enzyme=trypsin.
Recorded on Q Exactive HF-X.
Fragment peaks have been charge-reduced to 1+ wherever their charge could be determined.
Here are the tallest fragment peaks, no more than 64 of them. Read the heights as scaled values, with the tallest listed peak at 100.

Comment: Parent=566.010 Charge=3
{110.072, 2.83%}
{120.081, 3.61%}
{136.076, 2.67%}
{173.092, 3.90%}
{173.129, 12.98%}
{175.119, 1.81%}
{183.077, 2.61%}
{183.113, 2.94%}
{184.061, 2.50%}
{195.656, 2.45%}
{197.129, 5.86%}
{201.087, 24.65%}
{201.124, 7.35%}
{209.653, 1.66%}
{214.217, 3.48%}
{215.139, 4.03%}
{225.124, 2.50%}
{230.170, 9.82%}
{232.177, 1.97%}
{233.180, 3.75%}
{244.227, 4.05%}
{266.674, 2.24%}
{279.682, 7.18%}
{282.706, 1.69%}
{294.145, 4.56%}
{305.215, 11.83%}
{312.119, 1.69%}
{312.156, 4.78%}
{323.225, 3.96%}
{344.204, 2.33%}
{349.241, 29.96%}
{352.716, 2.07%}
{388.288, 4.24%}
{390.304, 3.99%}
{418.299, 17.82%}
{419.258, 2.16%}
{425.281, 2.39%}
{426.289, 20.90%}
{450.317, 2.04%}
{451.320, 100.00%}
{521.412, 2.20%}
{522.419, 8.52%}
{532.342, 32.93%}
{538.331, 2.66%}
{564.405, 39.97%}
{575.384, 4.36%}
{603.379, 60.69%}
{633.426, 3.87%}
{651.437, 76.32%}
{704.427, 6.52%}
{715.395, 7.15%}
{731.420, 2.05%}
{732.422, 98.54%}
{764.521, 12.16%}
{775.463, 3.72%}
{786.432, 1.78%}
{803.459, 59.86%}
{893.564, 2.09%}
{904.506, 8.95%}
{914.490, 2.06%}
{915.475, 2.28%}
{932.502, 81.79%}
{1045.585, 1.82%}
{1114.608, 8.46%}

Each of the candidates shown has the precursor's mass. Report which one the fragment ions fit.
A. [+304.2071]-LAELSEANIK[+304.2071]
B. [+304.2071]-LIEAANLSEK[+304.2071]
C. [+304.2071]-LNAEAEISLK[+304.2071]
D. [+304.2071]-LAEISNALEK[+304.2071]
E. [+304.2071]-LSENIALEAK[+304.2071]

Pick C, [+304.2071]-LNAEAEISLK[+304.2071]. Ion types: b and y; matched: 4 for A, 2 for B, 13 for C, 2 for D and 2 for E.

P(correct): 0.99
Annotated peaks:
173.09,int AE-CO
173.13,int IS-CO
183.08,int AE-H2O
183.11,int IS-H2O
201.09,int AE
201.12,int IS
282.71,y2++
305.22,whole tag
390.30,a1+
418.30,b1+
451.32,y1+
532.34,b2+
564.41,y2+
575.38,a3+
603.38,b3+
633.43,y3-H2O+
651.44,y3+
704.43,a4+
715.40,b4-NH3+
732.42,b4+
764.52,y4+
775.46,a5+
786.43,b5-NH3+
803.46,b5+
893.56,y5+
904.51,a6+
914.49,b6-H2O+
915.48,b6-NH3+
932.50,b6+
1045.59,b7+
1114.61,b8-H2O+